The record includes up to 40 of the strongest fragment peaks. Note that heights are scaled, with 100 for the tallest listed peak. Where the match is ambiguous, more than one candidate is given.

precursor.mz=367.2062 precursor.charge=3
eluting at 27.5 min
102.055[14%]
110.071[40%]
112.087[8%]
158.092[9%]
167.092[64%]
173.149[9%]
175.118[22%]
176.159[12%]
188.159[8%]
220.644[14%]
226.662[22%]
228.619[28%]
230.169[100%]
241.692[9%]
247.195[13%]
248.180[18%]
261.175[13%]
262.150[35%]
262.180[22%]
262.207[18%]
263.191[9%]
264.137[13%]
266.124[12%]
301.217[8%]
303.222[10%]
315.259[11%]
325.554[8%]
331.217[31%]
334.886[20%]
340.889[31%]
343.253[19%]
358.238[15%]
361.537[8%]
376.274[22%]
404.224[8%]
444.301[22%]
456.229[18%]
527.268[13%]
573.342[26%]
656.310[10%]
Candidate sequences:
- (tmt)-TIEAH(cam)SR	fairly confident, 90%
Modified residues: a TMT 6/10/11-plex tag on the N-terminus and carbamidomethylation on H5; Share of listed intensity explained: 50%; Cleavages seen: 6 of 6; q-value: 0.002; Organism: Mus musculus; Observed mass: 1098.597 Da
Labelled peaks:
230.17	whole tag
110.07	Imm-H
262.15	y2
331.22	b1
228.62	y3++
573.34	b3
175.12	y1
444.30	b2
456.23	y3
102.06	Imm-E
264.14	y4++
527.27	y4
656.31	y5
303.22	a1
158.09	y1-NH3
112.09	Imm-R-NH3

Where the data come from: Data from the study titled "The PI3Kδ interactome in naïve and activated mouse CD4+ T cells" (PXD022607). The origin of the sample is Mus musculus. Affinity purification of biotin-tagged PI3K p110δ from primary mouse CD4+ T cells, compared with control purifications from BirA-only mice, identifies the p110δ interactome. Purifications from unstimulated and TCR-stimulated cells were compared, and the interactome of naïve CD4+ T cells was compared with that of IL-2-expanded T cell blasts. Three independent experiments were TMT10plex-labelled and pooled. The sample: material: CD4+ T cell blasts; extract: streptavidin affinity purification; mixed: p110δ-AviTag vs control pull-down, unstimulated vs TCR-stimulated. Proteins were digested with trypsin. Fragmentation was carried out by HCD, with Q Exactive Plus as the instrument.